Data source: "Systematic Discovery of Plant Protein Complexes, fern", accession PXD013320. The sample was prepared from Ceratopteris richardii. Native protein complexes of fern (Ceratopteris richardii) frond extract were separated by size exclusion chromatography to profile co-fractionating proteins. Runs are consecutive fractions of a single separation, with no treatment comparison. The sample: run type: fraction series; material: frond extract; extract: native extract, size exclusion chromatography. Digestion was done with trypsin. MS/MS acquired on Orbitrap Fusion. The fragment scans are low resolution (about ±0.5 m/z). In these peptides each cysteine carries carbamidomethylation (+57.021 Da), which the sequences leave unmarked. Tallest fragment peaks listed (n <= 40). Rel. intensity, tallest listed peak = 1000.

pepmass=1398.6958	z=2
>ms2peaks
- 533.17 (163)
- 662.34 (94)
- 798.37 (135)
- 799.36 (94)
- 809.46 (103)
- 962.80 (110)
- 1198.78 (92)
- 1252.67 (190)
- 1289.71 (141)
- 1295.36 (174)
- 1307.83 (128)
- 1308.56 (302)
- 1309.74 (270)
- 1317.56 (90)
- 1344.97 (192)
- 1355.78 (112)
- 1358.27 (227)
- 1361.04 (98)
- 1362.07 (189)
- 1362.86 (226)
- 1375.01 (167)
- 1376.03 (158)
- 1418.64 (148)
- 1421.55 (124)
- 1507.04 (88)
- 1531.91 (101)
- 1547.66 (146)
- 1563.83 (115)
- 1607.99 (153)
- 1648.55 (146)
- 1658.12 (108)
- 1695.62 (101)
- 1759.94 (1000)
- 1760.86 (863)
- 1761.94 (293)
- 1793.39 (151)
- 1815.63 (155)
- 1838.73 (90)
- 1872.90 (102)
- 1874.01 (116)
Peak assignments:
| m/z | ion |
|---|---|
| 798.37 | y6 |
| 1307.83 | y11 |
| 1563.83 | y13 +QQ |
| 1759.94 | y15 +PV |
| 1872.90 | y16 +I |
| 533.17 | b4 |
| 662.34 | b5 +E |
| 809.46 | b6 +F |
| 1289.71 | y11-H2O |
| 1418.64 | y12-NH3 |
| 1760.86 | y15 M+1 |
| 1874.01 | y16 M+1 |
Putative peptide: (ac)-MEVMEFDIPVQQPAELVWQSHIK (very likely, 90%)
Formula: C127H194N30O37S2
Calculated monoisotopic mass: 2795.3663 Da
Error: +3.9 ppm
Bond coverage: 8 of 22
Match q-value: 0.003
Precursor neutral mass: 2795.377 Da
Residues whose order the peaks leave open: M1-M4, P9-V10, P13-V17, W18-K23